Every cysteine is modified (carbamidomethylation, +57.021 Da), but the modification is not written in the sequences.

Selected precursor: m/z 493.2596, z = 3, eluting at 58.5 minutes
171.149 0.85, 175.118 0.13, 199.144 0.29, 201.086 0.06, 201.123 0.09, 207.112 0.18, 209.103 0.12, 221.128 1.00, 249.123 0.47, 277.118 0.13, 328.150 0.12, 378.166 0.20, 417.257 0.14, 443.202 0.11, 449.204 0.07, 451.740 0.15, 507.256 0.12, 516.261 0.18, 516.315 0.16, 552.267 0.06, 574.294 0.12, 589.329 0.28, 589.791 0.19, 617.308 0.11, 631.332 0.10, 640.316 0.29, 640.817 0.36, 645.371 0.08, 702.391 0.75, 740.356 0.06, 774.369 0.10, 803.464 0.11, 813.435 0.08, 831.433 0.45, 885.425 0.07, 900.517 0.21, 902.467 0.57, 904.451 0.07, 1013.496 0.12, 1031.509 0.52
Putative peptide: VVTFEAEGEVNRK 99%
Monoisotopic mass: 1476.7573 Da; Precursor mass error: -0.2 ppm; Matched intensity: 79%; Bond coverage: 9 of 12; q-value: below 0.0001; From protein: Lipid/polyisoprenoid-binding YceI-like domain-containing protein (B9G79_03920, A0A1Z3N5P1); Residues: 149-161; Protein's organism: Bdellovibrio bacteriovorus; Neutral mass: 1476.757 Da
Fragment annotation:
171.149 a2
199.144 b2
201.086 internal EA
201.123 internal VT
221.128 internal TF-CO
249.123 internal TF
277.118 internal FE
378.166 internal TFE
417.257 y3
449.204 internal TFEA
451.740 y8^2
507.256 y9-H2O^2
516.261 y9^2
516.315 y4
589.791 y10^2
640.316 y11^2
640.817 y11^2 M+1
645.371 y5
702.391 y6
813.435 y7-H2O
831.433 y7
902.467 y8
1013.496 y9-H2O
1031.509 y9

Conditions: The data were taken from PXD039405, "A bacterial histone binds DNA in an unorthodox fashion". The sample: organism: Bdellovibrio bacteriovorus; material: cells; extract: whole cell extract; method: Q Exactive, HCD, 120 min gradient. The protease used was trypsin. Fragmentation was done with HCD.